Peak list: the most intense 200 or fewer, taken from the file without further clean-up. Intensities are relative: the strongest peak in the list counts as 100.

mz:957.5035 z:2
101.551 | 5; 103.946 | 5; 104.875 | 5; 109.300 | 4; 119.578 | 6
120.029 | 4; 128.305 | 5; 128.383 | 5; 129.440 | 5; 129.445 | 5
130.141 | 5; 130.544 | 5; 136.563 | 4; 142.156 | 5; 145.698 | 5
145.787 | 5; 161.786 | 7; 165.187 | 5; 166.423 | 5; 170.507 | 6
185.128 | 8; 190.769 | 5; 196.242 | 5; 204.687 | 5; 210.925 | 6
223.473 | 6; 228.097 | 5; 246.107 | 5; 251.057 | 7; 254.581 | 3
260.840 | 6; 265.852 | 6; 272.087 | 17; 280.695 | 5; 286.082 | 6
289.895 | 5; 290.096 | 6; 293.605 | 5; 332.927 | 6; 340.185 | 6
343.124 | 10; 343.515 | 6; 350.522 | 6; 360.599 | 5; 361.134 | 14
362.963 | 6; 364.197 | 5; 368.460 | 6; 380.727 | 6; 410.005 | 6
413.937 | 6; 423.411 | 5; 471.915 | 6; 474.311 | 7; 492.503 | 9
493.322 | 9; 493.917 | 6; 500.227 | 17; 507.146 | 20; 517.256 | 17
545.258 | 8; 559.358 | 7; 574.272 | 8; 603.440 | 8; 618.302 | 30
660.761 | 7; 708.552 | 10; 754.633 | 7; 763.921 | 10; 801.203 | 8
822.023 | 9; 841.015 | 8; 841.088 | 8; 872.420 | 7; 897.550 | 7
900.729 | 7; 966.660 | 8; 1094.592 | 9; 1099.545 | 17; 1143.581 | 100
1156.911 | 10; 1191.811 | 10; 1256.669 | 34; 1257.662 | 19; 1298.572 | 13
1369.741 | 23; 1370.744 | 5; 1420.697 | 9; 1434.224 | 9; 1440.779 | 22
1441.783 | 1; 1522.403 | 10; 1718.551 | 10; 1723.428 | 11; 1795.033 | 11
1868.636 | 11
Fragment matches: y4 (517.256), y5 +T (618.302), y10 (1143.581), y11 +L (1256.669), y12 +I (1369.741), y13 +A (1440.779), b3 +DSS (290.096), b4 +A (361.134), b6 +LA (545.258), y4-NH3 (500.227), b3-H2O (272.087), b4-H2O (343.124), int. SSA-H2O (228.097), int. SSA (246.107), tag reporter (130.141), y11 isotope (1257.662), y12 isotope (1370.744), y13 isotope (1441.783)
Proposed peptides:
  DSSALAILPVTLDTPMNR (strong)
PTMs: none; Calculated monoisotopic mass: 1912.9928 Da; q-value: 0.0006; Species: Mytilus galloprovincialis

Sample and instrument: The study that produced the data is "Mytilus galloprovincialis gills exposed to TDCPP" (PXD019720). Sample origin: Mytilus galloprovincialis. The sample: run type: fraction series; material: gills; mixed conditions: control, solvent control (acetone) and TDCPP 10 µg/L at 7 and 28 days; extract: high pH reversed-phase peptide fraction; fraction: fraction 4. The peptides come from proteins digested with trypsin. The data come from LTQ Orbitrap Elite.